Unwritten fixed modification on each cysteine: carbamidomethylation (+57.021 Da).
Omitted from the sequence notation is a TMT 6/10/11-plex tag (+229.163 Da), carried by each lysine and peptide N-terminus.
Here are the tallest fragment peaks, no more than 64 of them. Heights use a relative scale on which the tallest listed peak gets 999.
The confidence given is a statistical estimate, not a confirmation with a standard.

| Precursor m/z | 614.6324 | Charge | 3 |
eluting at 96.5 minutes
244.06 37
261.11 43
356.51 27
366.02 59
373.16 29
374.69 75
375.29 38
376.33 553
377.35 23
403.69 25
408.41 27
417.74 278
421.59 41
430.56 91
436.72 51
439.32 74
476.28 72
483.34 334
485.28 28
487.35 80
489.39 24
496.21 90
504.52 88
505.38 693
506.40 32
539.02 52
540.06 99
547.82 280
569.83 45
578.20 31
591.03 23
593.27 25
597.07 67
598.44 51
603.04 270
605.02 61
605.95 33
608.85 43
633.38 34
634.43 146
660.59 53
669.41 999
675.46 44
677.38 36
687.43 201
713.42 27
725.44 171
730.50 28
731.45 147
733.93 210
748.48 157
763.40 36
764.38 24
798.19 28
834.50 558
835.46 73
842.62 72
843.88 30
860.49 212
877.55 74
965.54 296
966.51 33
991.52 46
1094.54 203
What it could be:
#1 MDPNFMENEEK (very strong)
Formula: C73[13C]8H126N16[15N]2O26S2
Monoisotopic mass: 1840.8741 Da
Error: +0.7 ppm
Backbone bonds with an ion: 8 of 10
Measured neutral mass: 1840.875 Da
Order taken from the database: M1-D2, P3-N4
Peak annotations: 669.41 [b9++ or b4-H2O] | 505.38 [y2] | 834.50 [b5] | 376.33 [y1] | 483.34 [b6++] | 965.54 [b6] | 547.82 [b7++] | 417.74 [b5++] | 860.49 [y5-NH3] | 733.93 [b10++] | 1094.54 [b7] | 687.43 [b4] | 748.48 [y4] | 731.45 [y4-NH3] | 634.43 [y3] | 487.35 [y2-H2O] | 439.32 [y5++] | 877.55 [y5] | 835.46 [b5 13C] | 476.28 [b2] | 605.02 [b8++] | 991.52 [y6-NH3] | 966.51 [b6 13C] | 506.40 [y2 13C] | 730.50 [y4-H2O] | 377.35 [y1 13C]

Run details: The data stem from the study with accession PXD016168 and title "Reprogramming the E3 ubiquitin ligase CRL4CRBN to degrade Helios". This sample is of Homo sapiens origin. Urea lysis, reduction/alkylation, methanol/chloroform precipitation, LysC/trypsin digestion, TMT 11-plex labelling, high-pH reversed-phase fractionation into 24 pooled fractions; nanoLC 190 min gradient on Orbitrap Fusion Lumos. Experimental condition: run type: fraction series; strain: Jurkat; material: cells; health: T-cell acute lymphoblastic leukemia cell line; time: 4 hours; tmt channels: vehicle (DMSO) x3, ALV1 1 µM, ALV2 1 µM; fraction: 12. The digestion used trypsin. How were the spectra acquired? On Orbitrap Fusion Lumos, using CID. Fragment m/z values are accurate only to about 0.5.